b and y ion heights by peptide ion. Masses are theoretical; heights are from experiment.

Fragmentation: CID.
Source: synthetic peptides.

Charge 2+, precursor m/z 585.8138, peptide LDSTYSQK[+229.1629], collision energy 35
229.118 6 b2
316.150 8 b3
376.276 100 y1
377.718 21 y4^2
417.198 10 b4
428.242 6 y5^2
471.758 36 y6^2
504.334 59 y2
529.272 8 y7^2
580.261 8 b5
591.366 75 y3
667.293 13 b6
754.430 68 y4
795.352 18 b7
855.477 11 y5
942.509 11 y6
1057.536 2 y7

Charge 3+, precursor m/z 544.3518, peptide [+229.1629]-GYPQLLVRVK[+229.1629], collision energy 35
188.642 3 y1^2
287.192 14 b1
316.226 5 y3^2
365.760 11 y4^2
376.276 100 y1
422.303 35 y5^2
450.255 78 b2
475.344 100 y2
478.845 10 y6^2
578.856 94 b8^2
591.400 90 y8^2
628.390 33 b9^2
631.445 7 y3
672.932 42 y9^2
675.366 90 b4
730.514 20 y4
788.450 69 b5
843.598 7 y5
901.534 30 b6
956.682 2 y6
1000.603 10 b7
1084.740 2 y7
1181.793 3 y8

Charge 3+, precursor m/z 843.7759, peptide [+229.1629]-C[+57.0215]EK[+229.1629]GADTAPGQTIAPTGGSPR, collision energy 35
390.201 2 b1
438.754 2 b3^2
467.265 1 b4^2
473.247 2 y5
502.784 4 b5^2
519.243 4 b2
560.297 100 b6^2
610.821 32 b7^2
619.828 14 y13^2
646.339 53 b8^2
655.347 2 y14^2
671.347 29 y7
694.866 4 b9^2
723.377 7 b10^2
742.384 27 y8
787.406 14 b11^2
798.902 2 y17^2
827.413 2 y18^2
837.930 2 b12^2
855.468 10 y9
894.472 13 b13^2
929.990 27 b14^2
956.516 14 y10
1004.560 1 b5
1006.042 7 y19^2
1070.563 1 y20^2
1084.575 3 y11
1086.062 3 b18^2
1119.587 5 b6
1129.578 3 b19^2
1141.596 8 y12
1178.104 5 b20^2
1220.635 5 b7
1238.649 36 y13
1291.672 20 b8
1309.686 4 y14
1410.734 22 y15

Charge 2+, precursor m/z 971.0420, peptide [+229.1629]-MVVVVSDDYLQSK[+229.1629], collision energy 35
361.211 37 b1
376.276 12 y1
460.279 66 b2
463.308 26 y2
559.348 89 b3
591.366 23 y3
592.803 3 y8^2
658.416 93 b4
704.450 19 y4
757.484 74 b5
844.516 21 b6
867.514 66 y5
959.543 24 b7
982.541 44 y6
1074.570 50 b8
1097.568 27 y7
1184.600 100 y8
1237.634 17 b9
1283.668 85 y9
1350.718 19 b10
1382.736 64 y10
1478.776 16 b11
1481.805 50 y11
1565.808 7 b12
1580.873 24 y12

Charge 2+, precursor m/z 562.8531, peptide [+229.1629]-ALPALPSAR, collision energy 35
175.119 5 y1
301.207 43 b1
412.753 18 y8^2
414.291 55 b2
430.241 11 y4
511.344 1 b3
543.325 3 y5
582.381 17 b4
614.362 3 y6
695.465 50 b5
711.415 100 y7
824.499 23 y8
879.550 4 b7
950.587 8 b8

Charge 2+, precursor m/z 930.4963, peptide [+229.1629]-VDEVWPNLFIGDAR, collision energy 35
329.239 10 b1
418.204 4 y4
444.266 57 b2
531.289 5 y5
573.308 61 b3
644.346 14 y11^2
672.377 64 b4
678.357 9 y6
791.441 8 y7
858.456 75 b5
905.484 7 y8
955.509 2 b6
1002.537 100 y9
1069.552 9 b7
1182.636 14 b8
1188.616 63 y10
1287.684 27 y11
1329.704 10 b9
1416.727 42 y12
1442.788 8 b10
1499.810 1 b11
1531.754 18 y13
1614.837 30 b12
1685.874 5 b13

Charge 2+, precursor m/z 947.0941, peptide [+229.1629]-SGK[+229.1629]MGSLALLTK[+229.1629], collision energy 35
317.202 2 b1
374.224 1 b2
376.276 57 y1
477.323 34 y2
487.826 2 y7^2
503.791 4 b6^2
516.337 5 y8^2
560.333 15 b7^2
581.857 5 y9^2
590.407 28 y3
595.852 33 b8^2
652.394 32 b9^2
703.492 29 y4
708.936 15 b10^2
731.482 28 b3
759.460 9 b11^2
760.486 8 y10^2
774.529 100 y5
788.997 35 y11^2
862.522 34 b4
887.613 12 y6
919.544 12 b5
974.645 7 y7
1006.576 15 b6
1031.666 55 y8
1119.660 22 b7
1162.707 23 y9
1190.697 31 b8
1303.781 40 b9
1416.865 36 b10
1517.913 24 b11
1519.965 2 y10
1576.986 5 y11

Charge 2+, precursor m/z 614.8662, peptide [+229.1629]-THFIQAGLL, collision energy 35
245.186 1 y2
364.718 2 b4^2
373.245 4 y4
428.748 21 b5^2
464.266 22 b6^2
468.277 4 b2
492.777 100 b7^2
501.303 5 y5
549.319 42 b8^2
728.429 13 b4
856.488 10 b5
927.525 3 b6
984.546 3 b7